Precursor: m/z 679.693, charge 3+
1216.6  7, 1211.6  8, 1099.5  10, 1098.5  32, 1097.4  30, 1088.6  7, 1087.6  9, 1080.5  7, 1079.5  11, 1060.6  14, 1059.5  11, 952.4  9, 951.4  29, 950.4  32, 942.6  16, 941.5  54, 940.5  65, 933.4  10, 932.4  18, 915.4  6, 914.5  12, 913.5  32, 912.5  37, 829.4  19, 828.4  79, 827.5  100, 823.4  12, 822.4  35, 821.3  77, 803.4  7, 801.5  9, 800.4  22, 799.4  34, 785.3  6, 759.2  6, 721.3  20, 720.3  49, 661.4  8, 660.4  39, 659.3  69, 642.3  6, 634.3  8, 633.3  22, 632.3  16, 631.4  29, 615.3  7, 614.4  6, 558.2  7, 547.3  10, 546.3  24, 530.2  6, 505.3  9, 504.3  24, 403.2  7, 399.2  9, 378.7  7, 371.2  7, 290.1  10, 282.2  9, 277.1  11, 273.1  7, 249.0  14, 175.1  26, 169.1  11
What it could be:
  RLEFIPALFETSETLDR: 99%
Mods: none; Molecular formula: C92H145N23O29; Explained intensity: 57%; Source protein: KAP NTPase domain-containing protein (Tery_3770, Q10Y56); Position in protein: 327-343; Organism: Trichodesmium erythraeum; Measured neutral mass: 2036.057 Da; Stretches of unproven order: R1-E3, I5-P6
Assigned peaks:
1216.6  7 "b10+", 1211.6  8 "?", 1099.5  10 "?", 1098.5  32 "?", 1097.4  30 "y9+", 1088.6  7 "b9+ isotope", 1087.6  9 "b9+", 1080.5  7 "?", 1079.5  11 "y9-H2O+", 1060.6  14 "?", 1059.5  11 "?", 952.4  9 "?", 951.4  29 "?", 950.4  32 "y8+", 942.6  16 "?", 941.5  54 "?", 940.5  65 "b8+", 933.4  10 "?", 932.4  18 "?", 915.4  6 "?", 914.5  12 "?", 913.5  32 "?", 912.5  37 "?", 829.4  19 "?", 828.4  79 "?", 827.5  100 "b7+", 823.4  12 "?", 822.4  35 "y7+ isotope", 821.3  77 "y7+", 803.4  7 "y7-H2O+", 801.5  9 "?", 800.4  22 "?", 799.4  34 "a7+", 785.3  6 "?", 759.2  6 "?", 721.3  20 "y6+ isotope", 720.3  49 "y6+", 661.4  8 "?", 660.4  39 "?", 659.3  69 "b5+ or b11++", 642.3  6 "b5-NH3+", 634.3  8 "y5+ isotope", 633.3  22 "y5+", 632.3  16 "?", 631.4  29 "a5+", 615.3  7 "y5-H2O+", 614.4  6 "?", 558.2  7 "?", 547.3  10 "b4+ isotope", 546.3  24 "b4+", 530.2  6 "?", 505.3  9 "y4+ isotope", 504.3  24 "y4+", 403.2  7 "y3+", 399.2  9 "b3+", 378.7  7 "b6++", 371.2  7 "a3+", 290.1  10 "y2+", 282.2  9 "?", 277.1  11 "?", 273.1  7 "y2-NH3+", 249.0  14 "?", 175.1  26 "y1+", 169.1  11 "?"

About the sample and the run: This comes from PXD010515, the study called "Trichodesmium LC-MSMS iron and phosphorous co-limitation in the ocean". The sample derives from Trichodesmium erythraeum IMS101. The sample: strain: IMS101. Peptides were generated by digestion with trypsin. Data were collected on Orbitrap Fusion. Fragment m/z values are accurate only to about 0.5.